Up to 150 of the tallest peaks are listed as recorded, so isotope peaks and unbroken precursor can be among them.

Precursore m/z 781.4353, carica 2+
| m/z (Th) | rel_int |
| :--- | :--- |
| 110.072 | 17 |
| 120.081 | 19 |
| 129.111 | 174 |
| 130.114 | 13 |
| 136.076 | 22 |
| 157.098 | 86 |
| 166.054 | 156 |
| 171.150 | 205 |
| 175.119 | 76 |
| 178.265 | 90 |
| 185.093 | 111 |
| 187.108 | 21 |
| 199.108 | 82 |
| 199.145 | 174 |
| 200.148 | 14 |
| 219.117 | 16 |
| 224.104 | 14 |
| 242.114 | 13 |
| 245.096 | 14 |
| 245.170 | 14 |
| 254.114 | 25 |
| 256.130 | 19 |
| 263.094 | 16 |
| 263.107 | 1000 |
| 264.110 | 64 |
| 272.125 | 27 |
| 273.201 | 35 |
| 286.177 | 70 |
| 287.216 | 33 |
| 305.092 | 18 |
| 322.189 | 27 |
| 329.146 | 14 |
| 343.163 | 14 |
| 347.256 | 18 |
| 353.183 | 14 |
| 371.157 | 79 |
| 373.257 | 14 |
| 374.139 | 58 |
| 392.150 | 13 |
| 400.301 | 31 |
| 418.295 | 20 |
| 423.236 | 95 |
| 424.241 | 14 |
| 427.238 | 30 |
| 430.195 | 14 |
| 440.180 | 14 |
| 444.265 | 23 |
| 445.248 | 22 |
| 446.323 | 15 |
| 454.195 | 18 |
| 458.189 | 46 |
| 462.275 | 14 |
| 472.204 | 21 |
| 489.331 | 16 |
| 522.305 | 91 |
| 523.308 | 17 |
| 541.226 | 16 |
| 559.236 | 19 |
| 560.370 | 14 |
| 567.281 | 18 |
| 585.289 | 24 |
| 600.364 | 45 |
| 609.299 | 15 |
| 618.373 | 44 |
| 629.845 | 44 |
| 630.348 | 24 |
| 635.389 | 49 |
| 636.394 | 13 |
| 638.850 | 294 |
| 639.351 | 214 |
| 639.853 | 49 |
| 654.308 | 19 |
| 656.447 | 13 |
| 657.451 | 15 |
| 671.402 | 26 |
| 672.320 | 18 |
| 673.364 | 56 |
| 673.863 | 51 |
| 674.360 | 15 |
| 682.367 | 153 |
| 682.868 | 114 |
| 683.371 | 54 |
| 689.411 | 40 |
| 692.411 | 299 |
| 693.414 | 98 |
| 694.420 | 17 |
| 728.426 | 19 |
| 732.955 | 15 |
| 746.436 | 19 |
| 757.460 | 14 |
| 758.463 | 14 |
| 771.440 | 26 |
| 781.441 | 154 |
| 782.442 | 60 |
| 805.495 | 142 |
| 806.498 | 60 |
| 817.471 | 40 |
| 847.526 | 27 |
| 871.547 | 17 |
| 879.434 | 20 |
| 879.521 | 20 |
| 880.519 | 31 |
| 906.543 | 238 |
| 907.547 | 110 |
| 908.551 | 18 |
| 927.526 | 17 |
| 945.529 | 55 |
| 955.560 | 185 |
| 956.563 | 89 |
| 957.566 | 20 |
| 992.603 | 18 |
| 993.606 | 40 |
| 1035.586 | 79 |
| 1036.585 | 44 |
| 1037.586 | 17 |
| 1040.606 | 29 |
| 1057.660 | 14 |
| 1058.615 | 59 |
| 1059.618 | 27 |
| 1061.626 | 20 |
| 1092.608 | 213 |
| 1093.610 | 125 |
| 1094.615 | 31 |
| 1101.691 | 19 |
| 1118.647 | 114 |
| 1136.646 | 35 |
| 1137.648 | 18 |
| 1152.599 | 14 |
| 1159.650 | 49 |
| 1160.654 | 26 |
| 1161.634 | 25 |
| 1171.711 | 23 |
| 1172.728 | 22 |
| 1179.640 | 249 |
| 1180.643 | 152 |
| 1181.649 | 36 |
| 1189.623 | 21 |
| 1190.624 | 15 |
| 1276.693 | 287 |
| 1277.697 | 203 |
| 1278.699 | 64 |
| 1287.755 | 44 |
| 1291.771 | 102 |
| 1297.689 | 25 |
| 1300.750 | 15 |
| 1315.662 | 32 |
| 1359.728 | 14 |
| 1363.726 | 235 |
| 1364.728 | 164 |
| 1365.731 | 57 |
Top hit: VVSPSGETLGLVTFR, 0.99
Modifications: none; Bond coverage: 13 of 14; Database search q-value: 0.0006; Protein: Quaternary amine transport ATP-binding protein (RHE_PF00412, Q2JYN4); Position in protein: 321-335; Observed mass: 1560.856 Da; Order not fixed by the main ion series: none
What each peak is:
mz,ion
120.081,Imm-F
157.098,int SP-CO
171.150,a2
175.119,y1
185.093,int SP
187.108,int VS
199.145,b2
200.148,b2 isotope
224.104,int PSG-H2O
242.114,int PSG
254.114,int SPS-H2O
272.125,int SPS
286.177,b3
322.189,y2
329.146,int SPSG
371.157,int PSGE
423.236,y3
424.241,y3 isotope
472.204,int PSGET
522.305,y4
523.308,y4 isotope
585.289,int PSGETL
629.845,y12-H2O++
630.348,y12-H2O++ isotope
635.389,y5
636.394,y5 isotope
638.850,y12++
639.351,y12++ isotope
639.853,y12++ 2nd isotope
673.364,y13-H2O++
673.863,y13-H2O++ isotope
674.360,y13-H2O++ 2nd isotope
682.367,y13++
682.868,y13++ isotope
683.371,y13++ 2nd isotope
692.411,y6
693.414,y6 isotope
694.420,y6 2nd isotope
805.495,y7
806.498,y7 isotope
906.543,y8
907.547,y8 isotope
908.551,y8 2nd isotope
1035.586,y9
1036.585,y9 isotope
1037.586,y9 2nd isotope
1092.608,y10
1093.610,y10 isotope
1094.615,y10 2nd isotope
1161.634,y11-H2O
1179.640,y11
1180.643,y11 isotope
1181.649,y11 2nd isotope
1276.693,y12
1277.697,y12 isotope
1278.699,y12 2nd isotope
1363.726,y13
1364.728,y13 isotope
1365.731,y13 2nd isotope

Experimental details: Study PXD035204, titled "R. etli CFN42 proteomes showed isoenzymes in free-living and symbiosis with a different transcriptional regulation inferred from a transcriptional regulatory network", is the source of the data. Organism: Rhizobium etli CFN 42. Digest: trypsin. Mass spectrometer LTQ, fragmentation HCD.